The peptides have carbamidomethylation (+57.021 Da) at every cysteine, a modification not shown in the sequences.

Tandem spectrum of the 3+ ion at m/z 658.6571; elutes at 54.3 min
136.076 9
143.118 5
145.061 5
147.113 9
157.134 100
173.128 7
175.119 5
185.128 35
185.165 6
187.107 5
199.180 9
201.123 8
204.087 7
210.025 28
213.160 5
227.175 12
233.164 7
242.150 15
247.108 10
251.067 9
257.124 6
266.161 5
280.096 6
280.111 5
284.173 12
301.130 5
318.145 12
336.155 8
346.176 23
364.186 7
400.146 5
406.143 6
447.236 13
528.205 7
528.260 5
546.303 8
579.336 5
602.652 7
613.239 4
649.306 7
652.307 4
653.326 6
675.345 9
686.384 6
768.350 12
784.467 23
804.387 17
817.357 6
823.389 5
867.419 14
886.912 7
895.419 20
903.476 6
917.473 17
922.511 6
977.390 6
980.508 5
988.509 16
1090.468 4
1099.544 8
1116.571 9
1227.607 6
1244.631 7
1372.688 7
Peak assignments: imm Y 136.08, internal GS 145.06, y1 147.11, a2 157.13, b2 185.13, b3 242.15, internal QQ 257.12, y2-H2O 266.16, y2 284.17, internal YH 301.13, y3 447.24, y4 546.30, y5 675.35, y6 804.39, y15^2 823.39, y17-NH3^2 886.91, y17^2 895.42, y7 917.47, y8 988.51, y9-NH3 1099.54, y9 1116.57, y10-NH3 1227.61, y10 1244.63, y12 1372.69
Call: AIGSGSEGAQQALEEVYHK
Confidence: firm, 99%
PTMs: none; Elemental formula: C84H132N24O31; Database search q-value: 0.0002; Source protein: Proteasome subunit alpha type (PLOB_00040201, A0ABN8PDK6); Location: 169-187; Order not shown by the fragments: A1-I2, G5-E7, G8-A9
Probably co-isolated: STFLVDSGSQFK, 2+, precursor 658.33. Ions: b3 336.16, y6 653.33, y7 768.35, y8 867.42, y9 980.51

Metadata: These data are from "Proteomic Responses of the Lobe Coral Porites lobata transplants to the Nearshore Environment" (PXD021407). organism=Porites lobata. Reciprocal transplant experiment with lobe coral colonies from a polluted nearshore site and a less polluted offshore site, testing whether the populations are locally adapted. Fragments of three colonies per population were back- or cross-transplanted for 30 days (4 origin-by-site treatments) and the coral host proteome was compared. Conditions of this sample: material: coral fragment; extract: host S9 post-mitochondrial protein fraction, tryptic digest. The protease used was trypsin. Acquisition: HCD on Q Exactive.